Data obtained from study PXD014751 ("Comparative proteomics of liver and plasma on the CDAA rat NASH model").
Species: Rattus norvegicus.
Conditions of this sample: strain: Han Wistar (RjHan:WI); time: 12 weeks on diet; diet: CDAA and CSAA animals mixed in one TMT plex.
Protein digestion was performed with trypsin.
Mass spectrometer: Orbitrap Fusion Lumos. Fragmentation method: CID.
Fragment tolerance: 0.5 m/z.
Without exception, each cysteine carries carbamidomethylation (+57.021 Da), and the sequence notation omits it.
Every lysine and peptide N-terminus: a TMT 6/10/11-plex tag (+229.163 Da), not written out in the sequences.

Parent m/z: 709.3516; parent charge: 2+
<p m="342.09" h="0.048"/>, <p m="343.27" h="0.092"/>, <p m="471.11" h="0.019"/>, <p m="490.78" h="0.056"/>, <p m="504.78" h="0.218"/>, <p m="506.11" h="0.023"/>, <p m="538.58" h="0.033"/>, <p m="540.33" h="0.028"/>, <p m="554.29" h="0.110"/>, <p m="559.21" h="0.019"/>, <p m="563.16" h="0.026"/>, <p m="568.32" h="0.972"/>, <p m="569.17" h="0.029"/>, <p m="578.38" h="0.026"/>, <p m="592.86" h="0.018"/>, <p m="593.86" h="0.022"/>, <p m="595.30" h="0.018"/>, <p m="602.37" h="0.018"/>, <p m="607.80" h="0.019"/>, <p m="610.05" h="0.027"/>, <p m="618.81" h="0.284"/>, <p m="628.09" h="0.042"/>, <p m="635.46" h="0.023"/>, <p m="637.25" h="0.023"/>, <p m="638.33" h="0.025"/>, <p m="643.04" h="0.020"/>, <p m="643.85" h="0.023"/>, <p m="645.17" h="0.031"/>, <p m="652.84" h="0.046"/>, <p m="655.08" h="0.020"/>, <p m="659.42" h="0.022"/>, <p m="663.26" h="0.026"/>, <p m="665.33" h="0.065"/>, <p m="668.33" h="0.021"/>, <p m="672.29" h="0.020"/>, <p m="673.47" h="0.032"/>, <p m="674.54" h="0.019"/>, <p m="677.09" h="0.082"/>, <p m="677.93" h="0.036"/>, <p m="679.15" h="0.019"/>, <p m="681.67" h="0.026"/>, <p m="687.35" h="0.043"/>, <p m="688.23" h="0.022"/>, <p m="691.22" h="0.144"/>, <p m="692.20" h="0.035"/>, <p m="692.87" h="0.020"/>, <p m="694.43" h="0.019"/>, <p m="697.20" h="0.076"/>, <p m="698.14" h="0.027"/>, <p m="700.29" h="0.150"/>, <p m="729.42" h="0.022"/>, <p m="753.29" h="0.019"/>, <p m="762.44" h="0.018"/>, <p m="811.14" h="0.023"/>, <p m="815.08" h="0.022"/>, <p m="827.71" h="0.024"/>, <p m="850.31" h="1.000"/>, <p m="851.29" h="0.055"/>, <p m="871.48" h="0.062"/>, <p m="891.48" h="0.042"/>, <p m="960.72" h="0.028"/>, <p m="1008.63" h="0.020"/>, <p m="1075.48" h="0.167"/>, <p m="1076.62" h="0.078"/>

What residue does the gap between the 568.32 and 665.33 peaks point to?
The peaks are 97.01 apart, matching proline (P) with residue mass 97.05.

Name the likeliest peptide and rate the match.
LPQPPEGQCY, 0.99

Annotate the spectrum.
y7 850.31
b3 568.32
y9 1075.48
prec-H2O++ 700.29
b1 343.27
b4 665.33
y7 isotope 851.29
y2 342.09
b6 891.48
b3 isotope 569.17
a3 540.33
b5 762.44